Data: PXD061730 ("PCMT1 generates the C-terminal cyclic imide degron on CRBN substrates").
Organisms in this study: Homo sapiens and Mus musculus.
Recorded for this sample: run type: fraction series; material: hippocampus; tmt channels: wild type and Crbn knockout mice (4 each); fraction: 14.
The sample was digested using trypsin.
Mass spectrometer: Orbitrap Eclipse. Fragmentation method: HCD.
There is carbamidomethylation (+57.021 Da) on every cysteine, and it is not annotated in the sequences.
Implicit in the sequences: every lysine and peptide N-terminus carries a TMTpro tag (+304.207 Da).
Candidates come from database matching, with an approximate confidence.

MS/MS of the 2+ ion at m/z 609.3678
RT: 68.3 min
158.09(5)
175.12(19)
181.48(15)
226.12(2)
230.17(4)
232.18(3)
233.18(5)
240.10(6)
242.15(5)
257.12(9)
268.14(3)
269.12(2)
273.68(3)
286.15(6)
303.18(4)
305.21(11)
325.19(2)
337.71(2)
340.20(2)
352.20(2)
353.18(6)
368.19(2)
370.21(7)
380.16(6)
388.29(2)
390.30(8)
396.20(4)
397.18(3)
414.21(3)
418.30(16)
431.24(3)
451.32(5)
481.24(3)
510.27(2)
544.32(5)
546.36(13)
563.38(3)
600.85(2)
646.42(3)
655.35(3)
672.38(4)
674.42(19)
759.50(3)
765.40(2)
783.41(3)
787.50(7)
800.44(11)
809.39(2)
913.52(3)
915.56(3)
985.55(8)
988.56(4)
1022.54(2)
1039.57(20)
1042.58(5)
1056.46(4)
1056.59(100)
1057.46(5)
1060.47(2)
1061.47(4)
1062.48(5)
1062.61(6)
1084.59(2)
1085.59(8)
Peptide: IQQLQQR
Reliability: good
Close rivals: LQQLQQR [speculative]
Leucine and isoleucine cannot be told apart here.
Mods: only the fixed ones; Formula: C46[13C]7H93N15[15N]2O15; Cleavages seen: 6 of 6; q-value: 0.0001; Observed mass: 1216.721 Da
Assigned peaks (best match):
- b3+, 674.42
- y1+, 175.12
- b1+, 418.30
- b2+, 546.36
- y6+, 800.44
- cleaved tag, 305.21
- a1+, 390.30
- int QQL, 370.21
- b4+, 787.50
- y2-NH3+, 286.15
- y1-NH3+, 158.09
- y4+, 544.32
- y5+, 672.38
- y2+, 303.18
- b5+, 915.56
- y6-NH3+, 783.41
- y3-NH3+, 414.21
- a3+, 646.42
- a4+, 759.50
- y5-NH3+, 655.35
- y3+, 431.24
- precursor-NH3++, 600.85